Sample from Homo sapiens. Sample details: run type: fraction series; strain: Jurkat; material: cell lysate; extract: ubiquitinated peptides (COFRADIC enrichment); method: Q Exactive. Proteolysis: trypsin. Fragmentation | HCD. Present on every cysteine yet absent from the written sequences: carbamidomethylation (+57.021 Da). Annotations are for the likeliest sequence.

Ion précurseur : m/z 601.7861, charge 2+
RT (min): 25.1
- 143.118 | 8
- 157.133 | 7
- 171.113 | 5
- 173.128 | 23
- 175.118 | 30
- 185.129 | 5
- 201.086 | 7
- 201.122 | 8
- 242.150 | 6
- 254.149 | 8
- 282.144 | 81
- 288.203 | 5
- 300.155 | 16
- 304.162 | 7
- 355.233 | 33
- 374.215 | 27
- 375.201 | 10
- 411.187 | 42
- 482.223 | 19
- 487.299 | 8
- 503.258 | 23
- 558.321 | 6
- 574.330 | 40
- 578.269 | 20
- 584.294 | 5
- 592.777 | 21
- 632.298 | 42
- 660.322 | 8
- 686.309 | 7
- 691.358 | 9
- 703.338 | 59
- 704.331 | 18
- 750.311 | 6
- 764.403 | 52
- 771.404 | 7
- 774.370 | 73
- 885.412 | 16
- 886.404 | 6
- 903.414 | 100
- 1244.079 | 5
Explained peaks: y1 (175.118), y2 (304.162), y3 (375.201), y4 (503.258), y5 (632.298), y6 (703.338), y7 (774.370), y8 (903.414), b2 (300.155), y6-NH3 (686.309), y8-H2O (885.412), b2-H2O (282.144), b3-H2O (411.187), b4-H2O (482.223), parent-H2O^2+ (592.777), internal EA (201.086)
Sequence: [+42.0106]-EKEAAEQAER
Confidence: secure
Error: +0.1 ppm; From protein: SWI/SNF-related matrix-associated actin-dependent regulator of chromatin subfamily E member 1 (SMARCE1, Q969G3); Precursor neutral mass: 1201.558 Da; Order not shown by the fragments: E1-K2